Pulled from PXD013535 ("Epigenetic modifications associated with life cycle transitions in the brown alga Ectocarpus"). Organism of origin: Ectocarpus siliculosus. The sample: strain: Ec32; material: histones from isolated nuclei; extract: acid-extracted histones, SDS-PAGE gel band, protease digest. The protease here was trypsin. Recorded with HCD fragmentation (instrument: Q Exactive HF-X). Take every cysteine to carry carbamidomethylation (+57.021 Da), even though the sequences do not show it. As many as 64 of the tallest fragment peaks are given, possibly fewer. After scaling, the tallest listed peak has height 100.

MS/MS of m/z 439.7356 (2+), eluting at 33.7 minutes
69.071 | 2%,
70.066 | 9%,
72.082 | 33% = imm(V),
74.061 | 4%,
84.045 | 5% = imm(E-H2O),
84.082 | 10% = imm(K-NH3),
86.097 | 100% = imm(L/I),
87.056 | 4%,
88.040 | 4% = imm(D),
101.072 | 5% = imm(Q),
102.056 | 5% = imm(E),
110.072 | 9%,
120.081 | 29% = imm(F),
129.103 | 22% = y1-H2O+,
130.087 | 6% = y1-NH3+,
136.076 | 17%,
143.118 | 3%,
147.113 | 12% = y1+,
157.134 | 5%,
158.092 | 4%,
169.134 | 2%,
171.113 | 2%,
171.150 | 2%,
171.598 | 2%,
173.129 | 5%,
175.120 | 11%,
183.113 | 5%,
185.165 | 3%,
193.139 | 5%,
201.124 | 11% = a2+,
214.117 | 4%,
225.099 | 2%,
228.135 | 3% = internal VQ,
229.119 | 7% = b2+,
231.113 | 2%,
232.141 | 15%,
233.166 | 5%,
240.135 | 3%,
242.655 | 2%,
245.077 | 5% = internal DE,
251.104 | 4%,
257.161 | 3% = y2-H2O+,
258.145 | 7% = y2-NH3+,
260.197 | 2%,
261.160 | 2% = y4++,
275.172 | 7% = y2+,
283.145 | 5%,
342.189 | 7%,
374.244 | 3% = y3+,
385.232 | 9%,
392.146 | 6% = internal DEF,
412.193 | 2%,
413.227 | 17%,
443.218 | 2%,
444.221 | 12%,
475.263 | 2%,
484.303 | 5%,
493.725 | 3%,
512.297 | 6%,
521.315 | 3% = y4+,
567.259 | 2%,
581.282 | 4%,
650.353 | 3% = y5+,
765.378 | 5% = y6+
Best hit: IDEFVQK
Match probability: 0.99
Modified residues: none
Elemental formula: C40H63N9O13
Calculated monoisotopic mass: 877.4545 Da
Precursor mass error: +2.4 ppm
Share of listed intensity explained: 58%
Bond coverage: 6 of 6
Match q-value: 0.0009
Residues the ladder does not order: none
Likely co-fragmented peptide: RGQAVLFYNQHPDGR, charge 4, m/z 440.23; its peaks: y1+ 175.120, y2+ 232.141, b3+ 342.189, b4+ 413.227, y4+ 444.221, b5+ 512.297, y5+ 581.282